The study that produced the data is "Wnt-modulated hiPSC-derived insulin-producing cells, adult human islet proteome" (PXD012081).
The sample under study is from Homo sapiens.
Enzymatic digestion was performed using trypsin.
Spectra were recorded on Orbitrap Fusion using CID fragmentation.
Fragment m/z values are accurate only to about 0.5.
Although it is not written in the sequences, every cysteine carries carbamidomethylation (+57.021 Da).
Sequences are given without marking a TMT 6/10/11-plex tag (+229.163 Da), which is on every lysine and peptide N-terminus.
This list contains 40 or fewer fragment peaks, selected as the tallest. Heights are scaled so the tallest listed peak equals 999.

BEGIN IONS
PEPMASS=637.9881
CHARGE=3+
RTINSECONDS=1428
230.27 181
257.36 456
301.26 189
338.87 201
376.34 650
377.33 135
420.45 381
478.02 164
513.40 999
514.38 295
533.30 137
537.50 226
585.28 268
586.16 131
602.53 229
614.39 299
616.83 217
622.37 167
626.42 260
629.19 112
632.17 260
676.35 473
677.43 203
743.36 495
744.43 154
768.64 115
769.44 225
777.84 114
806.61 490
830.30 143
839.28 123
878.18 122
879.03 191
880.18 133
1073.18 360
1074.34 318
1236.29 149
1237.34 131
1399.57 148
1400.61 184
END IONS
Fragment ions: 257.36 -> y2^2+, 301.26 -> b1, 338.87 -> y3^2+, 376.34 -> y1, 377.33 -> y1 isotope, 420.45 -> y4^2+, 478.02 -> y5^2+, 513.40 -> y2, 514.38 -> y2 isotope, 537.50 -> b8^2+, 585.28 -> y7^2+, 614.39 -> b4, 632.17 -> parent-H2O^3+, 676.35 -> y3, 677.43 -> y3 isotope, 743.36 -> b5, 744.43 -> b5 isotope, 806.61 -> y11^2+, 1399.57 -> b10
Rank 1: APSEESQDYYHK
Assignment confidence: 0.99
Modified residues: only the fixed ones
Matched intensity: 63%
Source protein: E1A-binding protein p400 (EP400, Q96L91)
Observed mass: 1910.942 Da
Residues whose order the peaks leave open: P2-E4, S6-Q7